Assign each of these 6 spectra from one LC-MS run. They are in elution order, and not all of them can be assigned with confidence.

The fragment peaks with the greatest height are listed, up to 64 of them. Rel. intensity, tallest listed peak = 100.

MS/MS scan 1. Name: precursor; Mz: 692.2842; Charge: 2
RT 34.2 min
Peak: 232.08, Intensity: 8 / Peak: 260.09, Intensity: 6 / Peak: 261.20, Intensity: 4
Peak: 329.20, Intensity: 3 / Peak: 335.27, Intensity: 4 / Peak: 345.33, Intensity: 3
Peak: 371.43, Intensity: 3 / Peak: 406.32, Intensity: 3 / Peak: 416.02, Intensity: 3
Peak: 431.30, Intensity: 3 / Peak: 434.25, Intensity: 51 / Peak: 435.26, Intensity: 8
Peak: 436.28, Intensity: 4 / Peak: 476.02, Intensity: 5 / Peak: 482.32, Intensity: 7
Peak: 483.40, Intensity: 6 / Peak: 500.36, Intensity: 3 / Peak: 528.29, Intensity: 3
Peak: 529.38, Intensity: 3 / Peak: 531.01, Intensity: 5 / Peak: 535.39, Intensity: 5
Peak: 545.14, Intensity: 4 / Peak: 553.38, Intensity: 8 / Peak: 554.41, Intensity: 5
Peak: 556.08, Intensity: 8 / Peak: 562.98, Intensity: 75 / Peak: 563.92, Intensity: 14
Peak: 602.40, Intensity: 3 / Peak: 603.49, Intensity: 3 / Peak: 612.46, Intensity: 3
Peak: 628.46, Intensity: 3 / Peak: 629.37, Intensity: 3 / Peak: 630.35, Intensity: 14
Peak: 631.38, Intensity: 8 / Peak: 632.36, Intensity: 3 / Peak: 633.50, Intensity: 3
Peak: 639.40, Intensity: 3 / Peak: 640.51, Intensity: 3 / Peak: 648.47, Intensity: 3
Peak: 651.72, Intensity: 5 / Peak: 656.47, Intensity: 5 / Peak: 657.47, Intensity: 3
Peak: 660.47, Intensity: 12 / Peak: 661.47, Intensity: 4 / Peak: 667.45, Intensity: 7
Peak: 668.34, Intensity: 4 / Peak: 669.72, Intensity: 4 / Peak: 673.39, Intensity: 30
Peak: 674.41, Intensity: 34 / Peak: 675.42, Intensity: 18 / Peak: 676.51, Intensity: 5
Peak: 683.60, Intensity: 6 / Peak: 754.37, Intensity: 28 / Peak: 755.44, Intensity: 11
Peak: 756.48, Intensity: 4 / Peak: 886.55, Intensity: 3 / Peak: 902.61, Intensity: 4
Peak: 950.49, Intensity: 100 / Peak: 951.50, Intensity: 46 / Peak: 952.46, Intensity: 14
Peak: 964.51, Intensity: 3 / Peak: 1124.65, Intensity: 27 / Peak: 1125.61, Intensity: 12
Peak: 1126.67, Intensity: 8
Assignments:
335.27 → y2
482.32 → y3
553.38 → y4
667.45 → y5
754.37 → y6
950.49 → y8
1124.65 → y9
562.98 → y9^2+
434.25 → b3
630.35 → b5
902.61 → b8
535.39 → y4-H2O
406.32 → a3
602.40 → a5
435.26 → b3 13C
631.38 → b5 13C
668.34 → y5 13C
755.44 → y6 13C
951.50 → y8 13C
1125.61 → y9 13C
Match: C(cam)VC(pam)PVSNAM(ox)C(cam)R
Confidence: highly likely
Competing matches: -
Modified residues: carbamidomethylation on C1, propionamide on C3, oxidation on M9 and carbamidomethylation on C10 | Calculated mass: 1382.5563 Da | Matched intensity: 61% | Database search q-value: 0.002 | Source protein: EGF-containing fibulin-like extracellular matrix protein 1 (EFEMP1, Q12805) | Observed mass: 1382.554 Da

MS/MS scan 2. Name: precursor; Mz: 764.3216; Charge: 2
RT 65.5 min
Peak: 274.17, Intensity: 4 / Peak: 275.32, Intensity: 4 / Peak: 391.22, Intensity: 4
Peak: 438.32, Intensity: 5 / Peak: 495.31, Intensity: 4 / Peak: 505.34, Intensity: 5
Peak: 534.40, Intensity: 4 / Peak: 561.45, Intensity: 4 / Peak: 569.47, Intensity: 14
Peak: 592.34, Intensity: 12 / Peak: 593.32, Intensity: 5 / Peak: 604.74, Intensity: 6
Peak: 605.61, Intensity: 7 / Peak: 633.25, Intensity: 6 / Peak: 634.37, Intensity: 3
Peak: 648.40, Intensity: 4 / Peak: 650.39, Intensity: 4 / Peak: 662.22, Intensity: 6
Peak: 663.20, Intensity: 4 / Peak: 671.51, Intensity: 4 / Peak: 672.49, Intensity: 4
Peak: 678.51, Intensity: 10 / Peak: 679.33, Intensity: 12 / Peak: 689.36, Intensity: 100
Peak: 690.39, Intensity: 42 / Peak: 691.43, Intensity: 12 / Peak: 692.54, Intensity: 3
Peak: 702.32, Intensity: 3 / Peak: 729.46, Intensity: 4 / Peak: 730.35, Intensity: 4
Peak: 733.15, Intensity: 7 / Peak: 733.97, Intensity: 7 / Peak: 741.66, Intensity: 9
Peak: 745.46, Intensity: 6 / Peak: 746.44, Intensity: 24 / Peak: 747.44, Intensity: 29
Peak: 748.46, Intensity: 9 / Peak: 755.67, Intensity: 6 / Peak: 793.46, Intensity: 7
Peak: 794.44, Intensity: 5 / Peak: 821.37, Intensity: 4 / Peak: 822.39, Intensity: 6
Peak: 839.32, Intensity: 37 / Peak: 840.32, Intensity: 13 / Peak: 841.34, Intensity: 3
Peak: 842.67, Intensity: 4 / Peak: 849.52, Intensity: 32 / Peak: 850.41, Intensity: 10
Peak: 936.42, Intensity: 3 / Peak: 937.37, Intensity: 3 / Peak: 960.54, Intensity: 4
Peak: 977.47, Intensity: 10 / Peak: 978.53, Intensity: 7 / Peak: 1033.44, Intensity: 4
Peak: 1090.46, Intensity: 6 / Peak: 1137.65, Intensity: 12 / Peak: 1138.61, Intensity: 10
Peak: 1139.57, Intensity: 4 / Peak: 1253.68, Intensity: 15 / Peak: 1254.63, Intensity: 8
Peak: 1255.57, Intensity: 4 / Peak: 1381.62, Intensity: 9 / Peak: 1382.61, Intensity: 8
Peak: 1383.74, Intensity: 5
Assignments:
438.32 → y3
495.31 → y4
592.34 → y5
689.36 → y6
849.52 → y7
977.47 → y8
1137.65 → y9
569.47 → y9^2+
678.51 → y11^2+
391.22 → b4
679.33 → b6
839.32 → b7
936.42 → b8
1033.44 → b9
1090.46 → b10
1253.68 → b11
1381.62 → b12
672.49 → y6-NH3
960.54 → y8-NH3
662.22 → b6-NH3
821.37 → b7-H2O
822.39 → b7-NH3
593.32 → y5 13C
690.39 → y6 13C
840.32 → b7 13C
850.41 → y7 13C
978.53 → y8 13C
1138.61 → y9 13C
1254.63 → b11 13C
1382.61 → b12 13C
Match: (fo)-GSFAC(cam)QC(cam)PPGYQK
Confidence: about even
Competing matches: GS(fo)FAC(cam)QC(cam)PPGYQK [less likely]
These differ only in where the modification sits.
Source protein: EGF-containing fibulin-like extracellular matrix protein 1 (EFEMP1, Q12805) | Observed mass: 1526.629 Da

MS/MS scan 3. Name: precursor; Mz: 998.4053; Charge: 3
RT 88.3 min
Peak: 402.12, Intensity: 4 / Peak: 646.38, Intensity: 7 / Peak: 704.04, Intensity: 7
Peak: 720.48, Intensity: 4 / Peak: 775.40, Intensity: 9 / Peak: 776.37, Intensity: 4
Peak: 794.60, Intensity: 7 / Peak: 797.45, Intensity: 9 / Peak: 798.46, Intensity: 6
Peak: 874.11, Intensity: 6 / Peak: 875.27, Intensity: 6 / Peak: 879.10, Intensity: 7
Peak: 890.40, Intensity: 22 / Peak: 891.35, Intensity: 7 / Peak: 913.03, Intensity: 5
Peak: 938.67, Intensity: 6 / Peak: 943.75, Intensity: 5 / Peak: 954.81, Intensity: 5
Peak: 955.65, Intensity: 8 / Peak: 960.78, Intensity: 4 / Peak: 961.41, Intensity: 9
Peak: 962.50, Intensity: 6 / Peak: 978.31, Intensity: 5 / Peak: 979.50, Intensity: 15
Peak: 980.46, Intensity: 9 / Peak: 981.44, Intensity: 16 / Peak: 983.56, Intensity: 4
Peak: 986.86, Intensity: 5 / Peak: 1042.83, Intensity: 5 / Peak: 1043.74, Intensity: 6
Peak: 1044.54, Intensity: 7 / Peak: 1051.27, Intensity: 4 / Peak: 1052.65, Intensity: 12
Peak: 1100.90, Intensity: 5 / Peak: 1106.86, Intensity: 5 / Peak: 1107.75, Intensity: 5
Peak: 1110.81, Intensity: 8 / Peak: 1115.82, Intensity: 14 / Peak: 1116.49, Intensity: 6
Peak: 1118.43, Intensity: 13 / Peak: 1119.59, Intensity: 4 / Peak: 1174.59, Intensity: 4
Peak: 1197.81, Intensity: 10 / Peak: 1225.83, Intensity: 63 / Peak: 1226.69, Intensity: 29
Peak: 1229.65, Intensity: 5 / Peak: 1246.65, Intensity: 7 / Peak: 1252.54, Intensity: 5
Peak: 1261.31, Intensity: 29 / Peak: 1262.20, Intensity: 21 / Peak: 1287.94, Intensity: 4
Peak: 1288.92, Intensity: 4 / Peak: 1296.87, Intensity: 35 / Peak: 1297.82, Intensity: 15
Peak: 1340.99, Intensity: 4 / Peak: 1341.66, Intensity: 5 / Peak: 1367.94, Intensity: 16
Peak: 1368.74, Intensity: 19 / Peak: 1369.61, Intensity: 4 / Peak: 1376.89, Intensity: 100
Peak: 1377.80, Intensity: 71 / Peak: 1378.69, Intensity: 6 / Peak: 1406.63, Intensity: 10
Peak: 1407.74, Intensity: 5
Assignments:
646.38 → y6
775.40 → y7
890.40 → y8
1118.43 → y10
1246.65 → y11
1406.63 → y12
879.10 → y15^2+
1051.27 → y18^2+
1115.82 → y19^2+
1225.83 → y21^2+
1261.31 → y22^2+
1296.87 → y23^2+
1376.89 → y24^2+
402.12 → b3
794.60 → b14^2+
938.67 → b16^2+
1052.65 → b18^2+
1174.59 → b20^2+
1367.94 → y24-H2O^2+ or y24-NH3^2+
776.37 → y7 13C
891.35 → y8 13C
1119.59 → y10 13C
1407.74 → y12 13C
Match: IQC(cam)AAGYEQSEHNVC(cam)QDIDEC(cam)TAGTH
Confidence: almost certain
Competing matches: -
Modified residues: carbamidomethylation on C3, carbamidomethylation on C15 and carbamidomethylation on C21 | Calculated mass: 2992.2022 Da | Matched intensity: 51% | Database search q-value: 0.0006 | Source protein: EGF-containing fibulin-like extracellular matrix protein 1 (EFEMP1, Q12805) | Observed mass: 2992.194 Da

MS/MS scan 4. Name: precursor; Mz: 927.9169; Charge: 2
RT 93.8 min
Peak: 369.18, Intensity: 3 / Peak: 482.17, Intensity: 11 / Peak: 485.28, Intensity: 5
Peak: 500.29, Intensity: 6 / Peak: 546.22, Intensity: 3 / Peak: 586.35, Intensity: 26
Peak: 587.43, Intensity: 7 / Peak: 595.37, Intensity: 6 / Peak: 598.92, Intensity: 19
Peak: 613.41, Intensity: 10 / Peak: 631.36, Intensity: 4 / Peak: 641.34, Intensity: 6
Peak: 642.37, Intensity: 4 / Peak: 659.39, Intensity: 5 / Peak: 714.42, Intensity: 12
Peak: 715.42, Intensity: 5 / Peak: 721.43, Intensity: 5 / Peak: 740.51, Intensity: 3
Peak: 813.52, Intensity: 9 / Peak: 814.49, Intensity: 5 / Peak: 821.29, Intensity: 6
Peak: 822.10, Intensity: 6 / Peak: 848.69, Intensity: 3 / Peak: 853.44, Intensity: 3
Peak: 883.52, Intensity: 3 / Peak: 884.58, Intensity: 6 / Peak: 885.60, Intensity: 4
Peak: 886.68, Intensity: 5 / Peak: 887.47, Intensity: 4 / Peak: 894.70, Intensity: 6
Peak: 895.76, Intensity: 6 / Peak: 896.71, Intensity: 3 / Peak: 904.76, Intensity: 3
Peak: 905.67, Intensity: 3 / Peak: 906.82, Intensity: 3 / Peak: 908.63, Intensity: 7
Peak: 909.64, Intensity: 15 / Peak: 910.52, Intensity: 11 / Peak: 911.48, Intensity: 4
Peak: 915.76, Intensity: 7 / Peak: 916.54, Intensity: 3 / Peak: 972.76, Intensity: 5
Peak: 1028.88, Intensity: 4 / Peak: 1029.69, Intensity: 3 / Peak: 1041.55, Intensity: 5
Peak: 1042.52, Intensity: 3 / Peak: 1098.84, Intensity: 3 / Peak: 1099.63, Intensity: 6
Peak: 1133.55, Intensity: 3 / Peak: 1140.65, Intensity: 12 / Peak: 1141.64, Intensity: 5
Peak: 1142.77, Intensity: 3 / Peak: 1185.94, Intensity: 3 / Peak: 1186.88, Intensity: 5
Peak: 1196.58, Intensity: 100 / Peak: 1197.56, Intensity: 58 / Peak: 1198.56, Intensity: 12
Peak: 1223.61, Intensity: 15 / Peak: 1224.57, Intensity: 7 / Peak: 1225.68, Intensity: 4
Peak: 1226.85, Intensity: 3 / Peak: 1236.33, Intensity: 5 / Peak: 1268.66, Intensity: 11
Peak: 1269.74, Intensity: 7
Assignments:
1196.58 → y9
598.92 → y9^2+
546.22 → b5
659.39 → b6
853.44 → b8
641.34 → b6-H2O
631.36 → a6
1197.56 → y9 13C
Match: (fo)-ISETSLPPDM(ox)YEC(cam)LR
Confidence: less likely
Competing matches: IS(fo)ETSLPPDM(ox)YEC(cam)LR [less likely]
These differ only in where the modification sits.
Observed mass: 1853.819 Da

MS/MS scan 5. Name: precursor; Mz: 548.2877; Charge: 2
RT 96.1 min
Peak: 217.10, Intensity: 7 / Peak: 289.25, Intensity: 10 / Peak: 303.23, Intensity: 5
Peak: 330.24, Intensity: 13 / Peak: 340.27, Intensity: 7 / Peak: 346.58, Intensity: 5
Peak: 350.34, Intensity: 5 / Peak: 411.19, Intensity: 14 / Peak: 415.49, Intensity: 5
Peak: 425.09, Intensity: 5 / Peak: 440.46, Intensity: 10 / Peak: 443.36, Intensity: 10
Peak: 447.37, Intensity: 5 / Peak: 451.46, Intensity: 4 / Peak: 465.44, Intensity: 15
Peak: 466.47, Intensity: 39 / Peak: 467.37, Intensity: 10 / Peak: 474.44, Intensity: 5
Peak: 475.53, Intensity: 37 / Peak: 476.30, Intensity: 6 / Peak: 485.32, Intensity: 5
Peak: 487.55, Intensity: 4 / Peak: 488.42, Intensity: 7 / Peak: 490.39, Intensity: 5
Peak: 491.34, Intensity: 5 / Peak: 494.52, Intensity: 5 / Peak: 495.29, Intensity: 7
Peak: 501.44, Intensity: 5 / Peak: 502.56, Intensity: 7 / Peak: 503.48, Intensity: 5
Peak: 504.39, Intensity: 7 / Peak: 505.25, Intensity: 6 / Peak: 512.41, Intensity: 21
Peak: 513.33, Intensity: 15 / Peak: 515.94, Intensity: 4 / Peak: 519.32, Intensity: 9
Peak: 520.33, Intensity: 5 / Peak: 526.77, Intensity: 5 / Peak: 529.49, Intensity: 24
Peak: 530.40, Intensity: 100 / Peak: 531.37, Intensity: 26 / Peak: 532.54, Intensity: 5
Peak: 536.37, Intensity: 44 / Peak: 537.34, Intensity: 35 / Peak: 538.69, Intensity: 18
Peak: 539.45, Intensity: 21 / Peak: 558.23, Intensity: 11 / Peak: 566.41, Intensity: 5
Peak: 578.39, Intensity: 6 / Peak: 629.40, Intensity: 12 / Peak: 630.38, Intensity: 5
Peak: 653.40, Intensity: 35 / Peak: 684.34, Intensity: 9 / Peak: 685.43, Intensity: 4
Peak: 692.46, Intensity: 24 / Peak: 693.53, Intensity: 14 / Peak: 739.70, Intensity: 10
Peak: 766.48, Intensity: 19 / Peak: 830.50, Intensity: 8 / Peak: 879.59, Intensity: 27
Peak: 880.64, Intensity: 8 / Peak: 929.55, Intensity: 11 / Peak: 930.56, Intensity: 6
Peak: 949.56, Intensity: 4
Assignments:
451.46 → y3
566.41 → y4
653.40 → y5
766.48 → y6
879.59 → y7
440.46 → y7^2+
217.10 → b2
330.24 → b3
443.36 → b4
530.40 → b5
512.41 → b5-H2O
539.45 → precursor-H2O^2+
531.37 → b5 13C
880.64 → y7 13C
Match: SELLSDYIR
Confidence: almost certain
Competing matches: -
Modified residues: none | Calculated mass: 1094.5608 Da | Matched intensity: 36% | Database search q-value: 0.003 | Source protein: Sorting nexin-2 (SNX2, O60749) | Observed mass: 1094.561 Da

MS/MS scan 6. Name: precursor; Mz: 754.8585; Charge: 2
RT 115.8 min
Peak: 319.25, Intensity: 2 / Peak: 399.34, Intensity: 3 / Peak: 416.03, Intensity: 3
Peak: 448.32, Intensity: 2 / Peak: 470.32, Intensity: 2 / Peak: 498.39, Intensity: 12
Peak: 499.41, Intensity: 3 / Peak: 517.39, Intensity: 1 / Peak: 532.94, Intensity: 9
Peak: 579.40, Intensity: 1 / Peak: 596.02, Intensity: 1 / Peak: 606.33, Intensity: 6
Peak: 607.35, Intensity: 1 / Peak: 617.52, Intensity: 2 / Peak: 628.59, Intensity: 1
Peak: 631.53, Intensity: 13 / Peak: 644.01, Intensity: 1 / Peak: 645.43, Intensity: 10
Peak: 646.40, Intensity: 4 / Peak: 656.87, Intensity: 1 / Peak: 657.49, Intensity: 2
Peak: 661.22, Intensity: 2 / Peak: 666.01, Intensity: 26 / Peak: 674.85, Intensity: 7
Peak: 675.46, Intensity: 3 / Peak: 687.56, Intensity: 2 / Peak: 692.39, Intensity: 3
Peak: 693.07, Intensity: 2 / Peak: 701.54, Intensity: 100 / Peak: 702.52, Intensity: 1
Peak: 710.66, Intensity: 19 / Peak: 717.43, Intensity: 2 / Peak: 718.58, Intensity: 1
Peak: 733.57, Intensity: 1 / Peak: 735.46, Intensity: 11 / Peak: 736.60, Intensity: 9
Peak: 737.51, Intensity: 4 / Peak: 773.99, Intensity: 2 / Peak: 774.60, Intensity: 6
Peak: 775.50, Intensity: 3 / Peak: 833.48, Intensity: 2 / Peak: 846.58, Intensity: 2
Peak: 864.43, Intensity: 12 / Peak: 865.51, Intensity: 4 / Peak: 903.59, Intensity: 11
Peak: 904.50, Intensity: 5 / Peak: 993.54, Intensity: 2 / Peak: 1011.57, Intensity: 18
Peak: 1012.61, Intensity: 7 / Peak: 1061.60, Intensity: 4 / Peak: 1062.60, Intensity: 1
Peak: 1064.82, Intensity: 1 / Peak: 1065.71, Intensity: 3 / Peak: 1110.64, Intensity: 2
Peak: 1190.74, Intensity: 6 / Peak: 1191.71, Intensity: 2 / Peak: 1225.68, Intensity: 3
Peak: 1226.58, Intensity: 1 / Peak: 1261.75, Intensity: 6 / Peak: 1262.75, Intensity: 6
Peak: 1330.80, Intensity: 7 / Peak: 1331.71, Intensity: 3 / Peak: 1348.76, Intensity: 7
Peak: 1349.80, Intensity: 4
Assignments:
319.25 → y4
448.32 → y5
606.33 → y7
735.46 → y8
864.43 → y9
1011.57 → y10
1110.64 → y11
1225.68 → y12
399.34 → b4
498.39 → b5
645.43 → b6
774.60 → b7
903.59 → b8
1061.60 → b10
1190.74 → b11
1261.75 → b12
1348.76 → b13
993.54 → y10-H2O
1330.80 → b13-H2O
499.41 → b5 13C
607.35 → y7 13C
646.40 → b6 13C
775.50 → b7 13C
865.51 → y9 13C
904.50 → b8 13C
1012.61 → y10 13C
1062.60 → b10 13C
1191.71 → b11 13C
1226.58 → y12 13C
1262.75 → b12 13C
1331.71 → b13-H2O 13C
1349.80 → b13 13C
Match: AVLDVFEEGTEASAA
Confidence: almost certain
Competing matches: -
Modified residues: none | Calculated mass: 1507.7042 Da | Matched intensity: 43% | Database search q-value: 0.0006 | Source protein: Alpha-1-antichymotrypsin (SERPINA3, P01011) | Observed mass: 1507.702 Da

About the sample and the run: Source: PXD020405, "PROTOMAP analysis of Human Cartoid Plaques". Sample from Homo sapiens. The study compares the proteome of ruptured (ulcerated) regions of human carotid atherosclerotic plaques with stable plaque tissue from the same specimens, using the PROTOMAP approach. Recorded for this sample: material: carotid atherosclerotic plaque tissue; clinical group: carotid atherosclerosis; method: SDS-PAGE in-gel tryptic digest, label-free LC-MS/MS; fraction: gel band 9. The sample was digested using trypsin. The peptide ions were fragmented by CID. Fragment tolerance: 0.5 m/z.